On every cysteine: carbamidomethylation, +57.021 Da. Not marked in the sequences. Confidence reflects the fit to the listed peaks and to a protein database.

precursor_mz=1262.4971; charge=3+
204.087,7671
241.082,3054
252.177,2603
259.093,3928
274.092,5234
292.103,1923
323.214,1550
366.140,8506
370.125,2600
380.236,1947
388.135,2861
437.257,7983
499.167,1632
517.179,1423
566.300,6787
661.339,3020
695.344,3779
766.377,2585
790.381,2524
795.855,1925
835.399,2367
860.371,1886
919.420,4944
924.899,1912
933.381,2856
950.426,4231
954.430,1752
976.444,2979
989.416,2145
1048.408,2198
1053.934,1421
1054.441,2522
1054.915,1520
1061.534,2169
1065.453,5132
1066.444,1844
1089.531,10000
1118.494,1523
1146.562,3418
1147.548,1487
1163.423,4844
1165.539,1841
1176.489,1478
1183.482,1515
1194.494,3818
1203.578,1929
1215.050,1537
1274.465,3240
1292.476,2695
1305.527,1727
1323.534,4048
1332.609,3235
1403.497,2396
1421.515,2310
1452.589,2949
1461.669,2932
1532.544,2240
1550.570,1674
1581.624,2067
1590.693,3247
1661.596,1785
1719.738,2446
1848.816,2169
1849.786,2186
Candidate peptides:
1) TPQR(+6)GDEEGLGGEEEEEEEEEEEDDS(ph)AEEGGAAR(+6): 0.99
Modifications: a heavy SILAC label on R4, phosphorylation on S26 and a heavy SILAC label on R34
Elemental formula: C131[13C]12H218N41O77P
Error: +4.0 ppm
Intensity explained: 77%
Bonds covered: 27 of 33
Taxon: Homo sapiens
Precursor neutral mass: 3784.469 Da
Residues whose order the peaks leave open: T1-D6, A33-R34
Labelled peaks: [(241.08, "internal EE-H2O"), (252.18, "y2"), (259.09, "internal EE"), (323.21, "y3"), (370.13, "internal EEE-H2O"), (380.24, "y4"), (388.14, "internal EEE"), (437.26, "y5"), (517.18, "internal EEEE"), (566.30, "y6"), (661.34, "b6"), (695.34, "y7"), (766.38, "y8"), (790.38, "b7"), (795.86, "b15++"), (835.40, "y9-H3PO4"), (860.37, "b16++"), (919.42, "b8"), (924.90, "b17++"), (933.38, "y9"), (950.43, "y10-H3PO4"), (976.44, "b9"), (989.42, "b18++"), (1048.41, "y10"), (1053.93, "b19++"), (1054.44, "b19++ isotope"), (1061.53, "a10"), (1065.45, "y11-H3PO4"), (1089.53, "b10"), (1146.56, "b11"), (1163.42, "y11"), (1194.49, "y12-H3PO4"), (1203.58, "b12"), (1274.47, "y12-H2O"), (1292.48, "y12"), (1323.53, "y13-H3PO4"), (1332.61, "b13"), (1403.50, "y13-H2O"), (1421.52, "y13"), (1452.59, "y14-H3PO4"), (1461.67, "b14"), (1532.54, "y14-H2O"), (1550.57, "y14"), (1581.62, "y15-H3PO4"), (1590.69, "b15"), (1661.60, "y15-H2O"), (1719.74, "b16"), (1848.82, "b17")]

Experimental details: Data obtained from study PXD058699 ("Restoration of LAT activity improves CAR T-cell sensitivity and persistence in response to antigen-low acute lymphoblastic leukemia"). Derived from Homo sapiens. The sample: strain: Jurkat (CD22BBz CAR clone) co-incubated with NALM6; material: cells; time: 15 min co-incubation; extract: phosphopeptides (TiO2 and Fe-NTA enrichment); fraction: high pH fraction 5. Cleaved with trypsin. The instrument was Q Exactive HF-X, and the fragmentation method was HCD.